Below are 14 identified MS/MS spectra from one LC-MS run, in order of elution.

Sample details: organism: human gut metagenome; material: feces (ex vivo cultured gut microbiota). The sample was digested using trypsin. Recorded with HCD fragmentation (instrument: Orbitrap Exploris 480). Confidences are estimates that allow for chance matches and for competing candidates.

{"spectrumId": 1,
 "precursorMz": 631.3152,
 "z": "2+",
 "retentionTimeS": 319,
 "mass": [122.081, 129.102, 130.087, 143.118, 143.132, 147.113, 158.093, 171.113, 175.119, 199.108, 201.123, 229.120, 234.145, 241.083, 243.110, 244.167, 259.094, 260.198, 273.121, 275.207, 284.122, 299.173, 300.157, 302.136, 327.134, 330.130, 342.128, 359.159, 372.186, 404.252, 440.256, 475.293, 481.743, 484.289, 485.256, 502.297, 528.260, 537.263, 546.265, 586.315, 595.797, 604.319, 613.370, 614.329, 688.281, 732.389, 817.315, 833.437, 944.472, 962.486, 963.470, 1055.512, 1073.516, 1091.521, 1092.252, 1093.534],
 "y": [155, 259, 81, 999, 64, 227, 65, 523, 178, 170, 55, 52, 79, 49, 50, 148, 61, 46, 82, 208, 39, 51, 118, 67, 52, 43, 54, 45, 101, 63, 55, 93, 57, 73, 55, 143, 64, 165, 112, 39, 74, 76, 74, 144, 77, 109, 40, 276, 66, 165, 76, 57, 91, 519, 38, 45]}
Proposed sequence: AVEETQEAEKK (confidence 99%)
Labelled peaks: y1-18 at 129.10; y1-17 at 130.09; a2 at 143.12; y1 at 147.11; b2 at 171.11; internal-VE-28 at 201.12; internal-VE at 229.12; internal-EE-18 at 241.08; internal-EE at 259.09; y2 at 275.21; b3 at 300.16; internal-EAE at 330.13; internal-ETQ at 359.16; y3 at 404.25; y4 at 475.29; y8^2 at 481.74; y9-18^2 at 537.26; y9^2 at 546.27; y5-18 at 586.32; y10^2 at 595.80; y6 at 732.39; y7 at 833.44; y8-18 at 944.47; y8 at 962.49; y9-18 at 1073.52; y9 at 1091.52

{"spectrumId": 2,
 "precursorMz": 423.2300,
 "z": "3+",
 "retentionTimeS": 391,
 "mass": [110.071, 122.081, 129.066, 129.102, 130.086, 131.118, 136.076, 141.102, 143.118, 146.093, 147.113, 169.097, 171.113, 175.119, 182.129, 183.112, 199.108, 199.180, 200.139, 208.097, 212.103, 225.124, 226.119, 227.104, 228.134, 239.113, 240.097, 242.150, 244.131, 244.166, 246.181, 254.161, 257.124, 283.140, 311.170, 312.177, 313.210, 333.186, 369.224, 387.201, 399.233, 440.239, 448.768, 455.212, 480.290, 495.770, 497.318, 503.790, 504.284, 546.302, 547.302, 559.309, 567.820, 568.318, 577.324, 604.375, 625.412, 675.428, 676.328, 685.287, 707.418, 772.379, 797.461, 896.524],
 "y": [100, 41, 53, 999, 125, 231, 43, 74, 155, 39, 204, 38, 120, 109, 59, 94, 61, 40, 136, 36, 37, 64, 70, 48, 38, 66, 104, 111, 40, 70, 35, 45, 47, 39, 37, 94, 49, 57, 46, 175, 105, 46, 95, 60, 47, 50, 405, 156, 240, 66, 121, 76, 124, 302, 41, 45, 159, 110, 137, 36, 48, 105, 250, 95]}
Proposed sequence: SKGSSNPHNLVK (confidence 90%)
Labelled peaks: H immonium at 110.07; y1-18 at 129.10; y1-17 at 130.09; y1 at 147.11; b2-17 at 199.11; y2 at 246.18; b9^2 at 455.21; y6 at 707.42

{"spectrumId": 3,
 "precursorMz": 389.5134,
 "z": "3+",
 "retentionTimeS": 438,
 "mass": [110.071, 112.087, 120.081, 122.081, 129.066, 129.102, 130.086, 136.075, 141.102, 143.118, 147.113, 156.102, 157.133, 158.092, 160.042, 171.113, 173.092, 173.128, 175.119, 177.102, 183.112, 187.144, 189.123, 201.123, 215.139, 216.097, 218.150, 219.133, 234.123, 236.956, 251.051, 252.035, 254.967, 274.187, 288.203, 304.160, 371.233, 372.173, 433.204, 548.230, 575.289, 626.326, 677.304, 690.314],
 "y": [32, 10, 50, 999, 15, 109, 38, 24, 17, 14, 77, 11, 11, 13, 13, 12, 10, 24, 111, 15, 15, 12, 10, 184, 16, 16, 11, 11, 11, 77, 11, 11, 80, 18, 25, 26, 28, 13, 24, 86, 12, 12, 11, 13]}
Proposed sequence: TNNFTSM[Oxidation]HAK (confidence 90%)
Labelled peaks: H immonium at 110.07; F immonium at 120.08; y1-18 at 129.10; y1-17 at 130.09; y1 at 147.11; y2-17 at 201.12; b2 at 216.10; y2 at 218.15; y6-64 at 626.33; y6 at 690.31

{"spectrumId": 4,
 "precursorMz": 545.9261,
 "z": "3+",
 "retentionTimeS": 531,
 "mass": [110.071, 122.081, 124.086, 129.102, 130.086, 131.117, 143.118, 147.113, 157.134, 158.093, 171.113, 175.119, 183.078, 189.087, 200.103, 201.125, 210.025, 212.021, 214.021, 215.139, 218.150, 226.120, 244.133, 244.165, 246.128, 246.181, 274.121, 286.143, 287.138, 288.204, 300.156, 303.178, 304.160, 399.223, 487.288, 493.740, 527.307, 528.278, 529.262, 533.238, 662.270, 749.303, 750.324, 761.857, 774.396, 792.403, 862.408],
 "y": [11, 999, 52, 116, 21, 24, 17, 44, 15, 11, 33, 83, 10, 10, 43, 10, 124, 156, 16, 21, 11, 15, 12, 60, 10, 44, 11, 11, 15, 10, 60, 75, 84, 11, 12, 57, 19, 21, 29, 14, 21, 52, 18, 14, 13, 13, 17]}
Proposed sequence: LC[Carbamidomethyl]KDKEISEDDQR (confidence 90%)
Labelled peaks: y1-17 at 158.09; y1 at 175.12; a2 at 246.13; b2 at 274.12; y2 at 303.18; y4 at 533.24; y5 at 662.27; y6 at 749.30; y12^2 at 761.86; b6 at 774.40

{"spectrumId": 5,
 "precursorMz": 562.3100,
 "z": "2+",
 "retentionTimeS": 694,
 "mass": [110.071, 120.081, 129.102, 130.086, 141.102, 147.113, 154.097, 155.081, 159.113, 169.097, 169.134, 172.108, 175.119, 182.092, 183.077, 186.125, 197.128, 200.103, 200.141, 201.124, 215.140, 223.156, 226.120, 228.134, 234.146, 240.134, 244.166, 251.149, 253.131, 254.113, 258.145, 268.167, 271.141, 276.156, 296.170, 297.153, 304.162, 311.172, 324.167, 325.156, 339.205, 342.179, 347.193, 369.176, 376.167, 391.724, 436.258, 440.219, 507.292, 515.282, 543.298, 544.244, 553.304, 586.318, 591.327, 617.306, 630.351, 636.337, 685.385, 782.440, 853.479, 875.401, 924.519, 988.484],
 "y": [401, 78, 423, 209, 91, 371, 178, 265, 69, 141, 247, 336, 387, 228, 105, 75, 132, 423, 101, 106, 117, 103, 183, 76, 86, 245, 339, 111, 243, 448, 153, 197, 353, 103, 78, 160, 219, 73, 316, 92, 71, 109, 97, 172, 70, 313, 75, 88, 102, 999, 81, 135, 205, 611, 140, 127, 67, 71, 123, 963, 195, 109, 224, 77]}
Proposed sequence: QAAAPVAPAAEK (confidence 99%)
Labelled peaks: y1-18 at 129.10; y1-17 at 130.09; internal-AP-28 at 141.10; y1 at 147.11; internal-AP at 169.10; internal-PV-28 at 169.13; a2 at 172.11; b2-18 at 182.09; b2-17 at 183.08; internal-PV at 197.13; b2 at 200.10; internal-AAP at 240.13; b3-18 at 253.13; b3-17 at 254.11; y2-18 at 258.15; internal-APV at 268.17; b3 at 271.14; y2 at 276.16; internal-AAAP at 311.17; b4-18 at 324.17; internal-AAPV at 339.21; b4 at 342.18; y3 at 347.19; internal-PAAE at 369.18; y8^2 at 391.72; internal-PVAPA at 436.26; internal-PVAPAA at 507.29; y5 at 515.28; precursor-18^2 at 553.30; y6 at 586.32; b7-18 at 591.33; y7 at 685.39; y8 at 782.44; y9 at 853.48; y10 at 924.52

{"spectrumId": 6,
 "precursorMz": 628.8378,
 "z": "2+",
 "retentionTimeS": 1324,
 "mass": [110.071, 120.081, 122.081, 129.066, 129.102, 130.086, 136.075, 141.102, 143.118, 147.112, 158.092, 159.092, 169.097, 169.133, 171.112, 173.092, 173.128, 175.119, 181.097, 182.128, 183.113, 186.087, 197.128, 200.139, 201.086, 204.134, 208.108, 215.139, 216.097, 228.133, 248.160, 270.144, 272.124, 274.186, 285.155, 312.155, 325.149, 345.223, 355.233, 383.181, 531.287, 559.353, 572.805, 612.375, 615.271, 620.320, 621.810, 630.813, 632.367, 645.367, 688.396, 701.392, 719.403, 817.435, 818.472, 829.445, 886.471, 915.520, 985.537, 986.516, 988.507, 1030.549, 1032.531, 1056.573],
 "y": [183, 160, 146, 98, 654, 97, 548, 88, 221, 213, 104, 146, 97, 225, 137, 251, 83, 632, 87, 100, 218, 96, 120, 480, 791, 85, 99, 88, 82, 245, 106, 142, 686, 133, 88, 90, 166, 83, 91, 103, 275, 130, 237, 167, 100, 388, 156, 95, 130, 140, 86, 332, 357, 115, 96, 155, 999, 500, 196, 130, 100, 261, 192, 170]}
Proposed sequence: AEAVGQAVGEAVR (confidence 90%)
Labelled peaks: y1-17 at 158.09; a2 at 173.09; y1 at 175.12; b2 at 201.09; internal-AVG at 228.13; b3 at 272.12; y2 at 274.19; internal-VGQ at 285.16; y3 at 345.22; y5 at 531.29; precursor-17^2 at 620.32; y7 at 701.39; y8 at 829.45; y9 at 886.47; y10 at 985.54; y11 at 1056.57
Likely co-fragmented peptide: QPSQEELSIAR/2 at m/z 629.33, with y5 at 559.35; y6 at 688.40; y7 at 817.44; y9 at 1032.53

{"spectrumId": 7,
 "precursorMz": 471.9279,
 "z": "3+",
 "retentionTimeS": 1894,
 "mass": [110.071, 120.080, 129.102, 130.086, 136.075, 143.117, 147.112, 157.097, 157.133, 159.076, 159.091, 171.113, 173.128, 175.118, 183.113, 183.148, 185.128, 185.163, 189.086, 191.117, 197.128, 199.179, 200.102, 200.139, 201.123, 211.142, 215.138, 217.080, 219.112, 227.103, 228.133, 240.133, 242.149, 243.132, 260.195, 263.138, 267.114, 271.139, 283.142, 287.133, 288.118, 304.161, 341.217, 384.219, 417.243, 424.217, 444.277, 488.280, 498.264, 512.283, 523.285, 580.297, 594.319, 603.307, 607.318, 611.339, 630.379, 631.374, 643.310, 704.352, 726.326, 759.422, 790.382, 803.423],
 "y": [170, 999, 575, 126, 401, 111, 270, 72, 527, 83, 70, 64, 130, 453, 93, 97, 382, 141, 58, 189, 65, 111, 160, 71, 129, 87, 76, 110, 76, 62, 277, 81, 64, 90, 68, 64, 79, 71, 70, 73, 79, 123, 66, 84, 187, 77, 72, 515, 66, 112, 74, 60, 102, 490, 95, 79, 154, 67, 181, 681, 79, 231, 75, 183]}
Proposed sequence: LAAQAGVVTDALER (confidence 99%)
Labelled peaks: a2 at 157.13; y1 at 175.12; b2 at 185.13; internal-AGV at 228.13; internal-AAQ at 271.14; y2-17 at 287.13; internal-TDA at 288.12; y2 at 304.16; b4 at 384.22; y3 at 417.24; y4 at 488.28; b6 at 512.28; b7-17 at 594.32; y5 at 603.31; y6 at 704.35; y7 at 803.42

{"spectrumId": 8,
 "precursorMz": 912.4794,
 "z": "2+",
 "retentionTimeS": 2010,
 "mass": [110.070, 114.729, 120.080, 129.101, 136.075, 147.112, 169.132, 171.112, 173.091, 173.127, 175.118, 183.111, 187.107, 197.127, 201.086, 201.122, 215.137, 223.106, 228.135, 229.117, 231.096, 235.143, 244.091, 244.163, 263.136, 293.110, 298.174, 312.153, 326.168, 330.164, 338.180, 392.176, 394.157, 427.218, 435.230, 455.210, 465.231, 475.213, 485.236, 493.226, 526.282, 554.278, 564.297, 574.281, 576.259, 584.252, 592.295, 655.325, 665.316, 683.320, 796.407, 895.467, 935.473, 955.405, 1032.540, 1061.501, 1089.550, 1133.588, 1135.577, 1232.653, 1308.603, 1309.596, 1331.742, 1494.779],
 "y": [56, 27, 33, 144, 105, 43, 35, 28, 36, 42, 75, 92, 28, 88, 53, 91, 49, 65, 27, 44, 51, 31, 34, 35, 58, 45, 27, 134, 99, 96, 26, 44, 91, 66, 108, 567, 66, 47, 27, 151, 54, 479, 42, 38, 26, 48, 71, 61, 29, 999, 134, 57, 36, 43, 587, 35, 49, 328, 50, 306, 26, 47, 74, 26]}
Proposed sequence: VTEYVVTPGTTQIPYR (confidence 99%)
Labelled peaks: Y immonium at 136.08; a2 at 173.13; y1 at 175.12; b2-18 at 183.11; b2 at 201.12; internal-VTP at 298.17; b3-18 at 312.15; b3 at 330.16; y2 at 338.18; internal-EYV at 392.18; internal-TEY at 394.16; y3 at 435.23; a4 at 465.23; b4-18 at 475.21; internal-PGTTQ at 485.24; b4 at 493.23; a5 at 564.30; b5-18 at 574.28; b5 at 592.30; y9 at 1032.54; y10 at 1133.59; y11 at 1232.65; y13 at 1494.78

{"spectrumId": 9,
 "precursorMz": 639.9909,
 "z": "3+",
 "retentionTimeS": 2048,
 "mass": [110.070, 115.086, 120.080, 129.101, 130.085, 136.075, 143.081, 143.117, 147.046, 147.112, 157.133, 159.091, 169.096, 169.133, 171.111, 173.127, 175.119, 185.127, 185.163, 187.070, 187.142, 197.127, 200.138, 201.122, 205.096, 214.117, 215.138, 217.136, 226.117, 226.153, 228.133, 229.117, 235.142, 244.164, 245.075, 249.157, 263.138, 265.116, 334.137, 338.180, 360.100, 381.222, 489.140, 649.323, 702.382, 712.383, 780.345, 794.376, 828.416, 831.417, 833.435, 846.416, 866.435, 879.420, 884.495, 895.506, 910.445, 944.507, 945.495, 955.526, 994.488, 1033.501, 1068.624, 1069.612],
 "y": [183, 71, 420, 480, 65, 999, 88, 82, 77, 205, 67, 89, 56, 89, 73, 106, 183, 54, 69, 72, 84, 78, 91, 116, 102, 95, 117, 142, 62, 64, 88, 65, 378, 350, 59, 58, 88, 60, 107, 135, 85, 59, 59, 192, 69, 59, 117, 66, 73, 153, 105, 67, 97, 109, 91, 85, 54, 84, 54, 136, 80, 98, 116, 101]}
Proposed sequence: VYEDDEVLAFKDIHPK (confidence 90%)
Labelled peaks: H immonium at 110.07; F immonium at 120.08; y1-18 at 129.10; y1-17 at 130.09; Y immonium at 136.08; y1 at 147.11; y2-18 at 226.15; a2 at 235.14; y2 at 244.16; b2 at 263.14; internal-EDD at 360.10; y3 at 381.22; internal-EDDE at 489.14; y14^2 at 828.42; y7 at 884.50; y8 at 955.53; y9 at 1068.62

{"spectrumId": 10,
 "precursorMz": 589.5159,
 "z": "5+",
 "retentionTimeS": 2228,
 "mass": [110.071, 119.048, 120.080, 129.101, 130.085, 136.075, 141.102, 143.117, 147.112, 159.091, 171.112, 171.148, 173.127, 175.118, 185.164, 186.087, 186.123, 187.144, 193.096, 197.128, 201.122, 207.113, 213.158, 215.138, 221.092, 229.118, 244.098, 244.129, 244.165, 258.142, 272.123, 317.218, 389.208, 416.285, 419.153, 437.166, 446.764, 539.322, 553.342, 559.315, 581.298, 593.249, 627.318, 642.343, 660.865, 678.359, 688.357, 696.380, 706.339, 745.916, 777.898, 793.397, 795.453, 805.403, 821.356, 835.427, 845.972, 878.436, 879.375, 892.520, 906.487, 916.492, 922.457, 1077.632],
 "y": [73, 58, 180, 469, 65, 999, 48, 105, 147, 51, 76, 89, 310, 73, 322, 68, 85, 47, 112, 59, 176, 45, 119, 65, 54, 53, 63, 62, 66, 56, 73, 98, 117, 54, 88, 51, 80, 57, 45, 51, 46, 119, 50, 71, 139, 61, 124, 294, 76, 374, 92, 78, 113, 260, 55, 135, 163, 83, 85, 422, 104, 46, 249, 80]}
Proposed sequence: VLKDEGYIDGYTVVANEGKPELHVGLK (confidence 99%)
Labelled peaks: H immonium at 110.07; y1-18 at 129.10; y1-17 at 130.09; Y immonium at 136.08; internal-VA-28 at 143.12; y1 at 147.11; internal-VA at 171.11; internal-TV-28 at 173.13; a2 at 185.16; internal-AN at 186.09; internal-GK at 186.12; internal-GY-28 at 193.10; internal-TV at 201.12; b2 at 213.16; internal-GY at 221.09; internal-ID at 229.12; internal-KD at 244.13; y3 at 317.22; y4 at 416.29; internal-DGYT at 437.17; y8^2 at 446.76; y10^2 at 539.32; y5 at 553.34; b6 at 642.34; y12^2 at 660.87; y13^2 at 696.38; y14^2 at 745.92; y15^2 at 795.45; b7 at 805.40; y16^2 at 845.97; y8 at 892.52; y10 at 1077.63

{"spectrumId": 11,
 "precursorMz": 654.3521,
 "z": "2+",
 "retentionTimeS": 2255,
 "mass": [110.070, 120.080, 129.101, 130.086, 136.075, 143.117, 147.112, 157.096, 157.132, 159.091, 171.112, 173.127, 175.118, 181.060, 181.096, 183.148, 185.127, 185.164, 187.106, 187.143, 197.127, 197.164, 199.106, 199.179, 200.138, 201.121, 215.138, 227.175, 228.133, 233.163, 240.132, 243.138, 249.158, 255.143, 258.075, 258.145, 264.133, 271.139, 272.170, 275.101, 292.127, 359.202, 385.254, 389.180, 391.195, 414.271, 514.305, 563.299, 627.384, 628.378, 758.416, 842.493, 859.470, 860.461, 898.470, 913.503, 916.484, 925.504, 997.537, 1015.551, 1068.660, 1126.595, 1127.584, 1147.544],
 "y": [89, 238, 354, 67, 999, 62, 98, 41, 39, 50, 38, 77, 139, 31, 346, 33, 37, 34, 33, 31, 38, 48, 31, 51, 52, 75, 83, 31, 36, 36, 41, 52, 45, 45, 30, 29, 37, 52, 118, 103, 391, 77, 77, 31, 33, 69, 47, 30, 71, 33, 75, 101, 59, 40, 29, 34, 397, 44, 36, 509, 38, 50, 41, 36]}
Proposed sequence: YQVGTMIEIPR isolated at M+1 (confidence 90%)
Labelled peaks: internal-VG-28 at 129.10; Y immonium at 136.08; internal-VG at 157.10; y1 at 175.12; internal-QV-28 at 200.14; internal-QV at 228.13; internal-VGT-18 at 240.13; y2-17 at 255.14; internal-VGT at 258.15; a2 at 264.13; y2 at 272.17; b2-17 at 275.10; b2 at 292.13; y3 at 385.25; internal-VGTM at 389.18; b3 at 391.20; y10-18^2 at 563.30; y5 at 627.38; y6 at 758.42; y7 at 859.47; y8-18 at 898.47; y8 at 916.48; y9-18 at 997.54; y9 at 1015.55; y10-17 at 1126.60

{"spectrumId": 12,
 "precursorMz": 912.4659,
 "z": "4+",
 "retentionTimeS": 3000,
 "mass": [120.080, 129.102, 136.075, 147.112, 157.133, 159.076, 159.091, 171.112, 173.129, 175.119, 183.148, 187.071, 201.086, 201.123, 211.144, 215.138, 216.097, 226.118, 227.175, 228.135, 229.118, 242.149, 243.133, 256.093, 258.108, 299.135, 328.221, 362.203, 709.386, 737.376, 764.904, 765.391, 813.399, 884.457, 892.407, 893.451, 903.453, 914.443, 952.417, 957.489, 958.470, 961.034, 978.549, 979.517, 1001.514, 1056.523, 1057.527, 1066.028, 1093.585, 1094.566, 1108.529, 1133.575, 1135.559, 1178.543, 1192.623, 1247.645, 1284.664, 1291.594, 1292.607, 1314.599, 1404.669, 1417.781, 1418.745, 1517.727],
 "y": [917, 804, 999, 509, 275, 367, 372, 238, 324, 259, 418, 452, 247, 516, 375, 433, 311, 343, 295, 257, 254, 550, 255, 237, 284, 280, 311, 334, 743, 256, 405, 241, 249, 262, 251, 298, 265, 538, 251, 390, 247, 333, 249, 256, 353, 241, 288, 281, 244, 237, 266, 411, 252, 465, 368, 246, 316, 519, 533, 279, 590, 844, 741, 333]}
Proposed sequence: DASLEMPHAPEILLQAQQEQPQVDIKFEVSQK (confidence 90%)
Labelled peaks: F immonium at 120.08; y1-18 at 129.10; y1 at 147.11; a2 at 159.08; b2 at 187.07; b3-18 at 256.09; y3 at 362.20; y12^2 at 709.39; y6 at 737.38; y13-17^2 at 764.90; y15-17^2 at 893.45; b17-17^2 at 914.44; b9 at 952.42; y16-17^2 at 957.49; y17^2 at 1001.51; y9 at 1093.59; b12 at 1291.59; b12 M+1 at 1292.61; b13 at 1404.67

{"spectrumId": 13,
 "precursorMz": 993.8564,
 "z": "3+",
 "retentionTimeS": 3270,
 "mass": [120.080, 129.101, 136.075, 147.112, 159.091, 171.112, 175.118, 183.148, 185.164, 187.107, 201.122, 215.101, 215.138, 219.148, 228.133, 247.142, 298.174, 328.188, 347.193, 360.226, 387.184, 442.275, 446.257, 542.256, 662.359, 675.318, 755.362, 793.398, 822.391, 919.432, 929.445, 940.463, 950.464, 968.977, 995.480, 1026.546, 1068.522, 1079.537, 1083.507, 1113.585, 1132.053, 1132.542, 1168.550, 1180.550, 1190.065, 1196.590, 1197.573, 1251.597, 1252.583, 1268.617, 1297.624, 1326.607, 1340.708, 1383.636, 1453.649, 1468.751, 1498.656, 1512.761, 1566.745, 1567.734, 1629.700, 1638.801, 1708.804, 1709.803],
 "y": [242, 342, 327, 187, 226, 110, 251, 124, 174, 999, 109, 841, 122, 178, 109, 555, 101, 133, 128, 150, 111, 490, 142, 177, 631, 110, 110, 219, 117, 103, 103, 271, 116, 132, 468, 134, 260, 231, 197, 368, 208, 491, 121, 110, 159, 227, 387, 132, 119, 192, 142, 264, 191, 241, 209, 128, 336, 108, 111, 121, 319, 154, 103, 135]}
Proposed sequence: AGNEANRQELLTTLQNLSNDELLPVAR (confidence 90%)
Labelled peaks: y1 at 175.12; y4 at 442.28; b10^2 at 542.26; b18-17^2 at 968.98; y9 at 1026.55; b10 at 1083.51; y10 at 1113.59; b11 at 1196.59; b12 at 1297.62; y12 at 1340.71; y13 at 1468.75

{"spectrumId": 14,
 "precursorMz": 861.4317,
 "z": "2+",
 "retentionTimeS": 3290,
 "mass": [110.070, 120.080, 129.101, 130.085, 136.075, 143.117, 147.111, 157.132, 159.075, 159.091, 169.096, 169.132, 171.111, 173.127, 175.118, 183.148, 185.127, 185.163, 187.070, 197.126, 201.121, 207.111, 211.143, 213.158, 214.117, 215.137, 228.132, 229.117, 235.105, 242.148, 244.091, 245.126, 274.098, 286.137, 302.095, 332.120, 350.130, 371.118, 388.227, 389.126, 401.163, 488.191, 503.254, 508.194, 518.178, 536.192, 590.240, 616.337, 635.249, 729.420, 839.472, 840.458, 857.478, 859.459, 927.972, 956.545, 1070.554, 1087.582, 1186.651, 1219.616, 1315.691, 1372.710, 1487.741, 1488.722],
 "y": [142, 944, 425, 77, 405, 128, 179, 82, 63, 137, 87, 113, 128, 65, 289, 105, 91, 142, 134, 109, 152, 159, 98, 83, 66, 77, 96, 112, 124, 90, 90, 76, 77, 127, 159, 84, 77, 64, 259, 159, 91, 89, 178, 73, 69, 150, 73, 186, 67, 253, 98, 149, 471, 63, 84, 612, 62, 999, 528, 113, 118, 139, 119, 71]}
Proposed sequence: FSDGEVMVQLLDNVR (confidence 99%)
Labelled peaks: F immonium at 120.08; internal-GE-28 at 159.08; y1 at 175.12; internal-GE at 187.07; internal-EV-28 at 201.12; a2 at 207.11; internal-NV at 214.12; internal-VQ at 228.13; internal-EV at 229.12; b2 at 235.11; internal-QL at 242.15; internal-GEV at 286.14; internal-DGE at 302.10; b3-18 at 332.12; b3 at 350.13; y3 at 388.23; internal-SDGE at 389.13; internal-DGEV at 401.16; y4 at 503.25; b5 at 536.19; y5 at 616.34; y6 at 729.42; y7-18 at 839.47; y7-17 at 840.46; y7 at 857.48; y8 at 956.55; y9-17 at 1070.55; y9 at 1087.58; y10 at 1186.65; y11 at 1315.69; y12 at 1372.71; y13 at 1487.74